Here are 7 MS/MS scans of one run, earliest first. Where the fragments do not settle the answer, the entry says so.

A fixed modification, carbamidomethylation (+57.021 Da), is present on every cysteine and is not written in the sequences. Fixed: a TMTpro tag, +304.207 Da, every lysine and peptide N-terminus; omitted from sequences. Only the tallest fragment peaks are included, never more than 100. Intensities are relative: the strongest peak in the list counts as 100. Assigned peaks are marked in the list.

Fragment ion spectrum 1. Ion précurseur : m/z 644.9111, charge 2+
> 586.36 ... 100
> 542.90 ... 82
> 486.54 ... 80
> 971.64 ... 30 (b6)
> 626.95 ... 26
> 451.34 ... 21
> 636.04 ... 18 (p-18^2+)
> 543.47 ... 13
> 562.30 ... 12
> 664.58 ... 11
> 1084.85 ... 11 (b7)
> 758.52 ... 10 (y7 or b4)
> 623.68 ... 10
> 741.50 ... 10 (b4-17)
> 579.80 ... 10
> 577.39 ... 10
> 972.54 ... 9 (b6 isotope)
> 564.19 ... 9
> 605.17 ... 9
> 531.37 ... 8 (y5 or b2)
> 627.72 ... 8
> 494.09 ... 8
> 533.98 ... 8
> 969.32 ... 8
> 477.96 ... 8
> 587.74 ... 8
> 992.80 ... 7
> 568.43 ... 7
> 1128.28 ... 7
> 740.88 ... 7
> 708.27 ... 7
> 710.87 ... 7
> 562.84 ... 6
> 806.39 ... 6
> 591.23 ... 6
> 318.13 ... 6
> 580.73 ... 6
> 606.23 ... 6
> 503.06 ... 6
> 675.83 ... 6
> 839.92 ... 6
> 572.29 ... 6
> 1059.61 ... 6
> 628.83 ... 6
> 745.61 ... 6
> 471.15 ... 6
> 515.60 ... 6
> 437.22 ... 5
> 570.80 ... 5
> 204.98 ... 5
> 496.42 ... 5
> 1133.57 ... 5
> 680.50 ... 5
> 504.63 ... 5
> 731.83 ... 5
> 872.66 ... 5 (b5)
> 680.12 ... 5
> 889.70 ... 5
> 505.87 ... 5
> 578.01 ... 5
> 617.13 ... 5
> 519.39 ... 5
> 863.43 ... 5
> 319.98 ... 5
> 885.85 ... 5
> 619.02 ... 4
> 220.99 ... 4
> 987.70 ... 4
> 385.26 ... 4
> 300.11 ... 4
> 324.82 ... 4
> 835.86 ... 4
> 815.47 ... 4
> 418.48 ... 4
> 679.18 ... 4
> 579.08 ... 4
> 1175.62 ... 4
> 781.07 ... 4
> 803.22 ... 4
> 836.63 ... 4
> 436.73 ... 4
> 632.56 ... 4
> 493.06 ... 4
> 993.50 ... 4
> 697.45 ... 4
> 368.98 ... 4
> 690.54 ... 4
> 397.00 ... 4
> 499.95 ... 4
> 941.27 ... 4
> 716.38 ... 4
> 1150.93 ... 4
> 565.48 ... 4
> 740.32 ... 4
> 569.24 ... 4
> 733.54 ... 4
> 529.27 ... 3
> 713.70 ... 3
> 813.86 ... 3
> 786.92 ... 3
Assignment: LININVLSV
Reliability: 0.75
Neutral mass: 1287.808 Da

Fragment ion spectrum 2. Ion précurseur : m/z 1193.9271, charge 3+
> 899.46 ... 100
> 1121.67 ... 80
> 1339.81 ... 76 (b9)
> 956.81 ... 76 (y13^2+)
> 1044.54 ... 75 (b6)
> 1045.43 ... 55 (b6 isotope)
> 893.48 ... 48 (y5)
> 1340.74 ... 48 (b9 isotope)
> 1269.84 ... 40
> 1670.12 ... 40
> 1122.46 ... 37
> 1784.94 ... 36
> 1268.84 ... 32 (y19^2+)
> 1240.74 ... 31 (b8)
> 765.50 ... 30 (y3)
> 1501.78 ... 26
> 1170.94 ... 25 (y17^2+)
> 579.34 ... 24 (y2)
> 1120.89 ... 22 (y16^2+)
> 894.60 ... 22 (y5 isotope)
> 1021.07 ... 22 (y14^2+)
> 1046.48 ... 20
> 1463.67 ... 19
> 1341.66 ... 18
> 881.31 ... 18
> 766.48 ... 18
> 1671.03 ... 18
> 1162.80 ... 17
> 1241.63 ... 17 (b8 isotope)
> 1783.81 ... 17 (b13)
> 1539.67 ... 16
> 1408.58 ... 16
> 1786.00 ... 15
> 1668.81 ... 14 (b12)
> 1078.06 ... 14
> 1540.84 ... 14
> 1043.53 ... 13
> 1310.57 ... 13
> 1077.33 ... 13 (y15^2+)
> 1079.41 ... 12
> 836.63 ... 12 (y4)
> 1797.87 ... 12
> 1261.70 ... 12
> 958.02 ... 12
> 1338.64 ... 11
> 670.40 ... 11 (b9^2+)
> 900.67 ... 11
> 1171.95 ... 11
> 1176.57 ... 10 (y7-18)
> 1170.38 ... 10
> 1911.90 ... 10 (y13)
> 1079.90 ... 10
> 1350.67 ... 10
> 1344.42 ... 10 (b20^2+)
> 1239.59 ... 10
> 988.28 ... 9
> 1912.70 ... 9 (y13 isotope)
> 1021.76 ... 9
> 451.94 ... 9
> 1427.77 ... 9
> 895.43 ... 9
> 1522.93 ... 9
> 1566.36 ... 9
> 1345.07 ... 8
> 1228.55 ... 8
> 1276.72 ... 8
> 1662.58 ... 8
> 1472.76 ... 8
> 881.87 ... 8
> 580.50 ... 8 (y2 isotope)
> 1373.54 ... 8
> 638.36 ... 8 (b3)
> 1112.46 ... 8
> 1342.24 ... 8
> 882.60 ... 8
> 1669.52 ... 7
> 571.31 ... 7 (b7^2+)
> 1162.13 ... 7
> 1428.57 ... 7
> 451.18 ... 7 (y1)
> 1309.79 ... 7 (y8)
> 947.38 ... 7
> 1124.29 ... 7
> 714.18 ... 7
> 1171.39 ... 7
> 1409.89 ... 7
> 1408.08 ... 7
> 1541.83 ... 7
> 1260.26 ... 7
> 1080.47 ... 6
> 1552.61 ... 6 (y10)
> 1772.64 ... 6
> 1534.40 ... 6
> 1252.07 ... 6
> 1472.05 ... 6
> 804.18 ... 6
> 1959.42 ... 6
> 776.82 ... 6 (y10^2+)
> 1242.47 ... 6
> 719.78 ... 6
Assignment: SFVQN[Deamidated]YPVVSIEDPFDQDDWGAWQK
Reliability: 0.85
Other possibilities: SFVQ[Deamidated]NYPVVSIEDPFDQDDWGAWQK, probability 0.10
Same sequence; the site is what is uncertain.
Elemental formula: C153[13C]14H237N33[15N]4O50; Calculated mass: 3578.7491 Da; Share of listed intensity explained: 44%; Cleavages seen: 16 of 24; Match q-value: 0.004; Neutral mass: 3578.759 Da; Order not fixed by the main ion series: S1-V3, Q4-Y6, P14-F15, D16-Q17, D18-W20

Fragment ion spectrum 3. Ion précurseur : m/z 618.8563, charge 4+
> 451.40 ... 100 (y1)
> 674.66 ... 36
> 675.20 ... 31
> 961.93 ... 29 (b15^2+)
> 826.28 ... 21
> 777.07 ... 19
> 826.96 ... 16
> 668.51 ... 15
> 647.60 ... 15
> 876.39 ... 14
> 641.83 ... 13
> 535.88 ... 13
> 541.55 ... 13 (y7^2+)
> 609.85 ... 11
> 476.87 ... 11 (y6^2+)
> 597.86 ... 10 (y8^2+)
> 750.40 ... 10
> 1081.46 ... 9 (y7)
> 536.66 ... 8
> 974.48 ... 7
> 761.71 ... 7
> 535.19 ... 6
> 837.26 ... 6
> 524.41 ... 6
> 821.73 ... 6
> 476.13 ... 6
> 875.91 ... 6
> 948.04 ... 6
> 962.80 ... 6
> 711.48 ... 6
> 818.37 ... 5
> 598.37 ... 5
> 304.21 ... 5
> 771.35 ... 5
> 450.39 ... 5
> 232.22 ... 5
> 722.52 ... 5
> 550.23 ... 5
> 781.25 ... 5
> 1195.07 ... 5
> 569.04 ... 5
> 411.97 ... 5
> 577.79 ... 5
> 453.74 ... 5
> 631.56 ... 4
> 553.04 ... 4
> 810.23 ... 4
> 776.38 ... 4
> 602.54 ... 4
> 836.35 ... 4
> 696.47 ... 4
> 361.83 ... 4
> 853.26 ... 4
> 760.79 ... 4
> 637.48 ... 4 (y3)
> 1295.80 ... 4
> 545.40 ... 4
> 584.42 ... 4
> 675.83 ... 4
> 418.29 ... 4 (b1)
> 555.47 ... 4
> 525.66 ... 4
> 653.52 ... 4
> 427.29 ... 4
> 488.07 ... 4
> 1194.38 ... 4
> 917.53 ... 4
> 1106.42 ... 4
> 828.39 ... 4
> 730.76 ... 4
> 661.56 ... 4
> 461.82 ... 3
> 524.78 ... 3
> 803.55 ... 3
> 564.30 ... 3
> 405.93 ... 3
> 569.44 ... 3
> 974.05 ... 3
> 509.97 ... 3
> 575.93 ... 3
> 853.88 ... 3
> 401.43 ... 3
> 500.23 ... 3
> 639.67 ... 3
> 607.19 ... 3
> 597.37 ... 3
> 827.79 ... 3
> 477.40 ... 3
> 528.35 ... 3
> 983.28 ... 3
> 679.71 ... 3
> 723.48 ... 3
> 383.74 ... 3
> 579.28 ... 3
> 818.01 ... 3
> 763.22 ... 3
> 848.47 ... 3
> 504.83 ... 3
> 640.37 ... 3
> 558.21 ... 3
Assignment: LMAVPN[Deamidated]LSM[Oxidation]LETVDSVK
Reliability: 0.20
Other possibilities: LMAVPNLSM[Oxidation]LETVDSVK isolated at M+1, probability 0.20; LM[Oxidation]AVPNLSMLETVDSVK isolated at M+1, probability 0.10
Neutral mass: 2471.396 Da

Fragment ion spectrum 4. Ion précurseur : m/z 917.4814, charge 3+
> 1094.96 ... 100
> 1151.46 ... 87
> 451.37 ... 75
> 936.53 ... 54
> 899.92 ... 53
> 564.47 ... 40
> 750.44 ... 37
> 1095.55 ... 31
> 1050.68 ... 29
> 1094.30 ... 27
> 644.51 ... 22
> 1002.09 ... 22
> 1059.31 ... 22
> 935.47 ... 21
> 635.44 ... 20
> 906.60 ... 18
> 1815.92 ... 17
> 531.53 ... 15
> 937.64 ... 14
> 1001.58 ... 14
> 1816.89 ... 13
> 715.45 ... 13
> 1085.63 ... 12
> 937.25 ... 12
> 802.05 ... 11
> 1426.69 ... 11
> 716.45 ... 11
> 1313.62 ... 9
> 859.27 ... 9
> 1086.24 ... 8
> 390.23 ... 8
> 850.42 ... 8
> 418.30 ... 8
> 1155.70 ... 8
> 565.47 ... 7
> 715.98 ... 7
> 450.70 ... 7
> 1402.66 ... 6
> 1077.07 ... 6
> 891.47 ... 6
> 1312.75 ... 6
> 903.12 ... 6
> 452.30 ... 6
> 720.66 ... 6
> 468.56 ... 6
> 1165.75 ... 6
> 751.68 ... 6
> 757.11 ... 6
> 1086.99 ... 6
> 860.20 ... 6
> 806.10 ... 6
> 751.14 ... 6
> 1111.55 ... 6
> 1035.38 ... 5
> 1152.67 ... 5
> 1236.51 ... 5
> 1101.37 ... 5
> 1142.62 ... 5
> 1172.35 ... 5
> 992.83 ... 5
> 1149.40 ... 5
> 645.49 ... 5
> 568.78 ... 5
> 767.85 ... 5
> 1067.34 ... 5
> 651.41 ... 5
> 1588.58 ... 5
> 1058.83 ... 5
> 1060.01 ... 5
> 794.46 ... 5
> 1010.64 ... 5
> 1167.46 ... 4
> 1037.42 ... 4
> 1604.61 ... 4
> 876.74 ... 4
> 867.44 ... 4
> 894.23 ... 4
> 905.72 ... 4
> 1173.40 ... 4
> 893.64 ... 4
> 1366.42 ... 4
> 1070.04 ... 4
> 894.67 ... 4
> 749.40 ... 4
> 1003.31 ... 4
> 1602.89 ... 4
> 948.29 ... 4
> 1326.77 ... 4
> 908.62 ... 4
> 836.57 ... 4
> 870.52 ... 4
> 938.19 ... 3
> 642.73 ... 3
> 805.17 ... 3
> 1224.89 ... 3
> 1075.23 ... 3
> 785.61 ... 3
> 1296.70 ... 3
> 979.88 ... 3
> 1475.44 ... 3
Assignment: no peptide assigned
Neutral mass: 2749.422 Da

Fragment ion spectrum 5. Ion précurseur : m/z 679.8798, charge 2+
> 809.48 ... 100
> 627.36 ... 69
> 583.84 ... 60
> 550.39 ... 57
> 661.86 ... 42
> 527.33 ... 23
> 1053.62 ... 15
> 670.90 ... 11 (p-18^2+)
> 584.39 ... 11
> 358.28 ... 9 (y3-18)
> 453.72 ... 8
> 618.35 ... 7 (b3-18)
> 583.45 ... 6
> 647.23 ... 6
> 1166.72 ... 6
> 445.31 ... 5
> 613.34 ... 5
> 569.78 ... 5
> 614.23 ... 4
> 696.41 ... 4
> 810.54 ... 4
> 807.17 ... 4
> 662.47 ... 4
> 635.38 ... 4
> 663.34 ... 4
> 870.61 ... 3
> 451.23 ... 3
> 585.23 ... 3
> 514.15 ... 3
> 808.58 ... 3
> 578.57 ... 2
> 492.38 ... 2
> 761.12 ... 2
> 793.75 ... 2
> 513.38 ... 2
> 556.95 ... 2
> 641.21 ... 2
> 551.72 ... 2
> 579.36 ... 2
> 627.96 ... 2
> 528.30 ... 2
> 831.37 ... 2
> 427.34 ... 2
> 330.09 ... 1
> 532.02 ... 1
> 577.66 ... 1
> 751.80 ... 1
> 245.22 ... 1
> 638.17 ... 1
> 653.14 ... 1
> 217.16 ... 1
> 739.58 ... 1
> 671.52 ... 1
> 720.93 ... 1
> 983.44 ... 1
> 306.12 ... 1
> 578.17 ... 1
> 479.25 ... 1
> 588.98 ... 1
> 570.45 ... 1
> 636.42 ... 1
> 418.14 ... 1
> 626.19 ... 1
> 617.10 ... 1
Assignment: LAFAYLEDL
Reliability: 0.30
Neutral mass: 1357.745 Da

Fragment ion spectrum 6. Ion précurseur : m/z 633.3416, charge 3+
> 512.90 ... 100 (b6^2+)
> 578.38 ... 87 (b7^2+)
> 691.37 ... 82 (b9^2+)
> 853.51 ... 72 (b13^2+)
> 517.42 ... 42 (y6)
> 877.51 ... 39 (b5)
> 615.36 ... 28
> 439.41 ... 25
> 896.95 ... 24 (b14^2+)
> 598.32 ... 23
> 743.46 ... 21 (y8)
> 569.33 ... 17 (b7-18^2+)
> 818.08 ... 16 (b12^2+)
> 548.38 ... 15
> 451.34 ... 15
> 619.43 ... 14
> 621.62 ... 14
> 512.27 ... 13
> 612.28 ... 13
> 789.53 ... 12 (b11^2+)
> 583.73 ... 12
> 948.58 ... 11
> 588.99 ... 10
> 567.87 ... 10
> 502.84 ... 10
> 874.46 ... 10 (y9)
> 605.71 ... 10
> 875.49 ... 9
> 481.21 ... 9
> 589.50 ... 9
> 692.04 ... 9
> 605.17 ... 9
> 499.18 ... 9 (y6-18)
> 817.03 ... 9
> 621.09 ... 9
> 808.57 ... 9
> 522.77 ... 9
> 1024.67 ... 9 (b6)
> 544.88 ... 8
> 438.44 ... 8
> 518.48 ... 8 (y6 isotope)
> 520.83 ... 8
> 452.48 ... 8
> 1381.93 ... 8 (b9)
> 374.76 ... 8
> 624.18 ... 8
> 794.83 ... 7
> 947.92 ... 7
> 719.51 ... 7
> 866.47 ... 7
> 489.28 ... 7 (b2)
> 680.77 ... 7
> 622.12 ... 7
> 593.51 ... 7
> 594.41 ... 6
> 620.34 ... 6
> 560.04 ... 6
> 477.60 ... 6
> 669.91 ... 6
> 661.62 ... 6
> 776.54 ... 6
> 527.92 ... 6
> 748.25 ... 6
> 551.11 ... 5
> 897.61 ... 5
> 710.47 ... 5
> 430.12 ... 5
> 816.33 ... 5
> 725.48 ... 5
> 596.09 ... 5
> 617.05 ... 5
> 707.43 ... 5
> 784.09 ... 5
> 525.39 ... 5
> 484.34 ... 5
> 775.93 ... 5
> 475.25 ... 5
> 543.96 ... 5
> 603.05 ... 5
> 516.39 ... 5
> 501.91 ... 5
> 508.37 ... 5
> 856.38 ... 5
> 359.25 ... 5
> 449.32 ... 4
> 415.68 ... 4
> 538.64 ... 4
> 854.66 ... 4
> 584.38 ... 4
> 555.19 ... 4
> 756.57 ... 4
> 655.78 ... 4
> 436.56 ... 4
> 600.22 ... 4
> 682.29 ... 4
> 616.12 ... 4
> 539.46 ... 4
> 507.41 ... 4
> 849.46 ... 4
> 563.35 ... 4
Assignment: LAMQEFMILPVGASS
Reliability: 0.90
Elemental formula: C79[13C]7H141N17[15N]2O24S2; Calculated mass: 1897.0014 Da; Share of listed intensity explained: 47%; Cleavages seen: 9 of 14; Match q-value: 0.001; Neutral mass: 1897.003 Da; Order not fixed by the main ion series: L1-A2, M3-E5, P10-V11

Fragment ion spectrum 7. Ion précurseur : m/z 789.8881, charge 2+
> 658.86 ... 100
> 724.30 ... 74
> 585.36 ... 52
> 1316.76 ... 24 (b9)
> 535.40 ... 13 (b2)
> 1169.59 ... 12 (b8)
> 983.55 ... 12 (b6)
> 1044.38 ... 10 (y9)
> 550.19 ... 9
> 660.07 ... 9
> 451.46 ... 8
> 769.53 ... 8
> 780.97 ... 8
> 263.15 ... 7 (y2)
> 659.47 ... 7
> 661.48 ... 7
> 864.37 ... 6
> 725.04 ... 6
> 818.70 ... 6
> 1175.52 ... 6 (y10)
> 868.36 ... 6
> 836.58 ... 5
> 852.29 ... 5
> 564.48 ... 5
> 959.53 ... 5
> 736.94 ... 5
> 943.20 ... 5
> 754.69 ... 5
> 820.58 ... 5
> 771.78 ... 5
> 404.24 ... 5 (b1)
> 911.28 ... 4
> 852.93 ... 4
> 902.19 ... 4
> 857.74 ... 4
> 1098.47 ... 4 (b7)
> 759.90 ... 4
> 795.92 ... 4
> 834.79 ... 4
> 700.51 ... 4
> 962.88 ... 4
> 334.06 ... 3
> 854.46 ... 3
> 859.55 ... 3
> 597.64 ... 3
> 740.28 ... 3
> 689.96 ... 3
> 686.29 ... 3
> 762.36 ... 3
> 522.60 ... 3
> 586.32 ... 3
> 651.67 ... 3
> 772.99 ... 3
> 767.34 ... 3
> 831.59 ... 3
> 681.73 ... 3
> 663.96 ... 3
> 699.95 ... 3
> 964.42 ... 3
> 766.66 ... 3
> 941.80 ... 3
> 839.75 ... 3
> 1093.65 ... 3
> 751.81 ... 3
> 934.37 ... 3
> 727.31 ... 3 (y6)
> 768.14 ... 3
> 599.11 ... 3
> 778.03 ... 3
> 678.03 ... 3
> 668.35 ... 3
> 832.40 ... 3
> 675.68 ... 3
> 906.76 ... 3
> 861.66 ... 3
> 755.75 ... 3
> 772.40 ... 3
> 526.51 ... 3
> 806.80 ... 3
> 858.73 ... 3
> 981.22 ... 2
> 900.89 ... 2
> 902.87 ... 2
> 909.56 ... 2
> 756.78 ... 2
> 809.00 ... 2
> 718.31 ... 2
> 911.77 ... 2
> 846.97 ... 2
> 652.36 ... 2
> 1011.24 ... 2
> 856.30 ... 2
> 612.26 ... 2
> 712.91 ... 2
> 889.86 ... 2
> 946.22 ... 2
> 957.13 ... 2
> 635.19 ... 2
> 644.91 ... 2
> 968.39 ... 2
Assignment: VMPYGMDAFML
Reliability: 0.90
Elemental formula: C66[13C]7H112N12[15N]2O18S3; Calculated mass: 1577.7617 Da; Share of listed intensity explained: 15%; Cleavages seen: 7 of 10; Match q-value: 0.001; Neutral mass: 1577.762 Da; Order not fixed by the main ion series: P3-G5, M10-L11

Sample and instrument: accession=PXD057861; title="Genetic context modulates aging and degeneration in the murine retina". Sample: Mus musculus. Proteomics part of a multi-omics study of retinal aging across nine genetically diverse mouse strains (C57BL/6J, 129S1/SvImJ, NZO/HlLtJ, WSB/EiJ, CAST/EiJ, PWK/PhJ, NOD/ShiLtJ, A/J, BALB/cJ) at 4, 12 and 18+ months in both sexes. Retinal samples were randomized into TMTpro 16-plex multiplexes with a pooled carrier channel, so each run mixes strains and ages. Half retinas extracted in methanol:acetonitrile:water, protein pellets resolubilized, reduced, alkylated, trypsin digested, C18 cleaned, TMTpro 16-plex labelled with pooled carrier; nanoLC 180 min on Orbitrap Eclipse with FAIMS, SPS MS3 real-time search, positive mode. Sample details: material: retina; mixed conditions: nine mouse strains at 4, 12 and 18 months, both sexes, plus pooled carrier channel. The digest was prepared with trypsin. The measurements used Orbitrap Eclipse as the mass spectrometer and CID for fragmentation. Fragment masses are of low resolution, good to about 0.5 m/z.